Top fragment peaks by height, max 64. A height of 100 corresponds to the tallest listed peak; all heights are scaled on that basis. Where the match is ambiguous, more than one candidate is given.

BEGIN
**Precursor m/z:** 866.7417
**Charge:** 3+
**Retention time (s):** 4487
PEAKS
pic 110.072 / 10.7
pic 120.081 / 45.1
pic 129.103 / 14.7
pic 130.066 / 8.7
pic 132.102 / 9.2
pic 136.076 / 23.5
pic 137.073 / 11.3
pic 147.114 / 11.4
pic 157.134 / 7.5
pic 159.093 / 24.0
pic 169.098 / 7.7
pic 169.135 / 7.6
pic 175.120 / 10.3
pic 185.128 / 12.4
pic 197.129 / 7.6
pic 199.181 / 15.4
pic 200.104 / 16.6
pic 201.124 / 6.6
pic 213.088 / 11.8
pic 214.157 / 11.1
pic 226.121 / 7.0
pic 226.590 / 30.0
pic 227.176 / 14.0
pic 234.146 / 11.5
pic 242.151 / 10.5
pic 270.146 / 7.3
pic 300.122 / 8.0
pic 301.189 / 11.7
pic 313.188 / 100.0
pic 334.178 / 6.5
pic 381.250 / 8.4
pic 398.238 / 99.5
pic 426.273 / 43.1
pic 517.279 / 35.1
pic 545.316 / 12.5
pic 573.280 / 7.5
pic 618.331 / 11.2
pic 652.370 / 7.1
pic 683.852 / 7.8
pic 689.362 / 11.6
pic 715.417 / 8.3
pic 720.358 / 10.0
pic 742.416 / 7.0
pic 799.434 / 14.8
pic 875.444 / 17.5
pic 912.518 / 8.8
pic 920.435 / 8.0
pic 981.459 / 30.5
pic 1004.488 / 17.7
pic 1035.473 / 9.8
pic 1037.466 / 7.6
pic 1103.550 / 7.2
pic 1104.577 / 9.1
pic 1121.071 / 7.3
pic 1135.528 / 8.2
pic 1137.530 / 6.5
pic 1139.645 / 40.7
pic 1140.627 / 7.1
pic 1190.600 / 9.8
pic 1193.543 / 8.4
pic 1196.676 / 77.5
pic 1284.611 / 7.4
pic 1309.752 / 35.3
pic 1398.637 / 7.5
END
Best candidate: RW(+15.99)VDFFNPDSQSVEWATPWSK
Conf.: favoured
Observed mass: 2597.203 Da
Fragment matches:
mz,ion
120.08,imm(F)
129.10,y1-H2O
147.11,y1
159.09,imm(W)
234.15,y2
270.15,internal ATP
300.12,internal PDS
517.28,y4
573.28,b4
618.33,y5
689.36,y6
875.44,y7
981.46,b7
1004.49,y8
1103.55,y9
1190.60,y10
1193.54,b9

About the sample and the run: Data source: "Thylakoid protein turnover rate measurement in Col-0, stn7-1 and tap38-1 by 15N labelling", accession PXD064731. The specimen is from Arabidopsis thaliana. Conditions of this sample: strain: Col-0; genotype: wild type; treatment: 15N metabolic labelling. Digest: trypsin. Fragmentation was carried out by HCD, with Orbitrap Exploris 240 as the instrument.